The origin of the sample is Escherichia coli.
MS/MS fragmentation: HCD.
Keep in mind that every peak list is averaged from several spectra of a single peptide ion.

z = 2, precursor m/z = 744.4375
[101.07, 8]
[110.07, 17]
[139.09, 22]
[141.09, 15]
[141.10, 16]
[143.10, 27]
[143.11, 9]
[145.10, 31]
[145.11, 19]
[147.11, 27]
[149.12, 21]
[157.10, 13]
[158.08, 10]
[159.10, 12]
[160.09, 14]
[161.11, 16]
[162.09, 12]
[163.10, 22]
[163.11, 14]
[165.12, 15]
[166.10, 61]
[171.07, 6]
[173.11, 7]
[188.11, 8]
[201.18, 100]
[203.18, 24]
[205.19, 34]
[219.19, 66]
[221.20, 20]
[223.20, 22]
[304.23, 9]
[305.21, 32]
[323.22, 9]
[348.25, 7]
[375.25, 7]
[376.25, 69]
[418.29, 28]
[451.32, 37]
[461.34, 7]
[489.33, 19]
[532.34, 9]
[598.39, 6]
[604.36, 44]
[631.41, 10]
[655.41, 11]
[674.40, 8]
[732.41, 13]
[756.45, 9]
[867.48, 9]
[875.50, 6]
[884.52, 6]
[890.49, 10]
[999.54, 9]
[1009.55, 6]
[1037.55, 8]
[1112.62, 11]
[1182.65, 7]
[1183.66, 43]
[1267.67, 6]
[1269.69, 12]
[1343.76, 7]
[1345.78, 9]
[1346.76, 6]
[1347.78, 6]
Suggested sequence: [iTRAQ8plex]-ALDQTGFK[iTRAQ8plex], near certain
Chemical formula: C53[13C]14H110N16[15N]2O19
Calculated monoisotopic mass: 1486.8605 Da
Matched intensity: 27%
Bond coverage: 7 of 7
From protein: tRNA N6-adenosine threonylcarbamoyltransferase (tsaD, P05852)
Location: 254-261
Taxon: Escherichia coli
Peaks accounted for:
| m/z | ion |
|---|---|
| 101.07 | Imm-Q |
| 305.21 | cleaved tag |
| 348.25 | a1+ |
| 376.25 | b1+ |
| 451.32 | y1+ |
| 461.34 | a2+ |
| 489.33 | b2+ |
| 598.39 | y2+ |
| 604.36 | b3+ |
| 655.41 | y3+ |
| 732.41 | b4+ |
| 756.45 | y4+ |
| 867.48 | y5-NH3+ |
| 884.52 | y5+ |
| 890.49 | b6+ |
| 999.54 | y6+ |
| 1009.55 | a7+ |
| 1037.55 | b7+ |
| 1112.62 | y7+ |